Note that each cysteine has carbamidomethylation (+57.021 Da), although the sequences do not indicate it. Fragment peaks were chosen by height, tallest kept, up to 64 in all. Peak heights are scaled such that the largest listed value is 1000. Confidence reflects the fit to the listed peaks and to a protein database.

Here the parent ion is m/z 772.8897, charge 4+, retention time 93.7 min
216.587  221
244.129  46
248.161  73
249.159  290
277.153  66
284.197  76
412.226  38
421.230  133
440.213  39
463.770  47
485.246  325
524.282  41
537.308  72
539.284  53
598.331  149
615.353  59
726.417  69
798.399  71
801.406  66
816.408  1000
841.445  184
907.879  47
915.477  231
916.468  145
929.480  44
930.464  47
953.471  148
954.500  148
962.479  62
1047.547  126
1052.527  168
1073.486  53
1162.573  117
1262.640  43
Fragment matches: 248.16 (y2+ +TK); 816.41 (y7+); 915.48 (y8+ +V); 1052.53 (y9+ +H); 485.25 (b4+); 598.33 (b5+ +L); 726.42 (b6+ +K); 841.45 (b7+ +D); 421.23 (b7++); 962.48 (b16++); 798.40 (y7-H2O+); 412.23 (b7-H2O++); 953.47 (b16-H2O++); 244.13 (internal-KD); 249.16 (internal-YI-CO); 277.15 (internal-YI); 440.21 (internal-PLND)
Best hit: RVNDLKDIFENSDYITIHVPLNDETK 0.90
PTMs: none
Formula: C136H214N36O46
Error: -7.0 ppm
Explained intensity: 69%
Bond coverage: 9 of 25
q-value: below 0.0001
Protein match: D-3-phosphoglycerate dehydrogenase (IGS65_000500, A0AAX1K2S6)
Taxon: Streptococcus mutans

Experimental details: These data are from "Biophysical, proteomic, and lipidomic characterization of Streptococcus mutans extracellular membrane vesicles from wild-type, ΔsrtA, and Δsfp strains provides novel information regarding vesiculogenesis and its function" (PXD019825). The sample material stems from Streptococcus mutans serotype C. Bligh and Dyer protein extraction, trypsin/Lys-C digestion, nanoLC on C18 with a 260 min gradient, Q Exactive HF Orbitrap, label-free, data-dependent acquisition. The sample: material: cytoplasmic membrane; medium: Terleckyj defined medium; genotype: sfp deletion. The digest was prepared with trypsin. The peptides were measured on Q Exactive HF.